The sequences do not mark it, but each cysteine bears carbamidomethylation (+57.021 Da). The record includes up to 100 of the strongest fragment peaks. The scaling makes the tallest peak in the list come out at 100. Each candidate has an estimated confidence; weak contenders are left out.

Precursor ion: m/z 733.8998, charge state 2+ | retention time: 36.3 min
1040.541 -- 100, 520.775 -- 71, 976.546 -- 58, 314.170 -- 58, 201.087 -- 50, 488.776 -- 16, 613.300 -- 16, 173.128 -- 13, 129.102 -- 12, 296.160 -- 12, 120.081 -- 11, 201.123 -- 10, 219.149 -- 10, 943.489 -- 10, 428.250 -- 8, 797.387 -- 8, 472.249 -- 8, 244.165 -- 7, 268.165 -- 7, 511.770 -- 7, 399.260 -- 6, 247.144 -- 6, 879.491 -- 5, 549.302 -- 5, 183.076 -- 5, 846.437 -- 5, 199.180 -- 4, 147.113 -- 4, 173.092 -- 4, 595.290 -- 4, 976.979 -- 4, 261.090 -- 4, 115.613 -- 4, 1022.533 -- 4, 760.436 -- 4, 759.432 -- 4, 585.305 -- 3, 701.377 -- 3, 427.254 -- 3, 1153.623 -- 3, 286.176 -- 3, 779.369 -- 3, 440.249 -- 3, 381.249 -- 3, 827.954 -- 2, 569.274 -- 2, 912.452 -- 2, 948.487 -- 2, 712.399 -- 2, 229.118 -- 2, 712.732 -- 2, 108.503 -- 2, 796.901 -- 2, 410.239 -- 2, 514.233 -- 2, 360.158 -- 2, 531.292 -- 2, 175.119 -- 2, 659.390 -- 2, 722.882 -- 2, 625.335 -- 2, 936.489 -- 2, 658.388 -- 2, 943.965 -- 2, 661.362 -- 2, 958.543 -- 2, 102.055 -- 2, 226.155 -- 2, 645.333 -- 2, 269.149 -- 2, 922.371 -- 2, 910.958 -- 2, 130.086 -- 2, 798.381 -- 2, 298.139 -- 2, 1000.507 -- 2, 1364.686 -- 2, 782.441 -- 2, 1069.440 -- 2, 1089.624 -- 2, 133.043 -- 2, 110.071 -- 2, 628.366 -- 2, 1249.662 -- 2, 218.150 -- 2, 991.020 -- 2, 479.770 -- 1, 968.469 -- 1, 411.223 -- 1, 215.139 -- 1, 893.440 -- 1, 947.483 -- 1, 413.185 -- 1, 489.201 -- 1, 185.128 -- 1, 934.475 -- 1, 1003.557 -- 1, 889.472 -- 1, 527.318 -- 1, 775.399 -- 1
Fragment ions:
y1+: 147.113
y2+: 244.165
y4+: 428.250
y5+: 527.318
y6+: 628.366
y7+: 775.399
y8+: 846.437
y9+: 943.489
y9++: 472.249
y10+: 1040.541
y10++: 520.775
y11+: 1153.623
b2+: 201.087
b3+: 314.170
b4+: 427.254
y1-H2O+: 129.102
y1-NH3+: 130.086
y2-H2O+: 226.155
y4-H2O+: 410.239
y4-NH3+: 411.223
y8-CH4SO+: 782.441
y9-CH4SO+: 879.491
y9-CH4SO++: 440.249
y10-CH4SO+: 976.546
y10-H2O+: 1022.533
y10-CH4SO++: 488.776
y10-H2O++: 511.770
y11-CH4SO+: 1089.624
b2-H2O+: 183.076
b3-H2O+: 296.160
a1+: 102.055
a2+: 173.092
a3+: 286.176
a4+: 399.260
int(TV-CO): 173.128
int(AL): 185.128
int(TV): 201.123
int(PPAM(ox)): 413.185
int(PPAM(ox)T): 514.233
int(PPAM(ox)TV): 613.300
Rank 1: EALIPPAM(ox)TVPSPK, confident
Molecular formula: C66H111N15O20S; Monoisotopic mass: 1465.7851 Da; Matched intensity: 76%; Backbone bonds with an ion: 11 of 13; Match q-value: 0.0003; Protein's organism: Homo sapiens; Order not fixed by the main ion series: E1-A2, P11-S12

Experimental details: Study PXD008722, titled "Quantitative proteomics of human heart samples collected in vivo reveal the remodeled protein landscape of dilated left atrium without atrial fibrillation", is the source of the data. The sample was taken from Homo sapiens. Recorded for this sample: material: right atrium biopsy; clinical group: mitral valve regurgitation; fraction: 9. Proteins were proteolysed with trypsin. Run on Q Exactive, fragmented with HCD.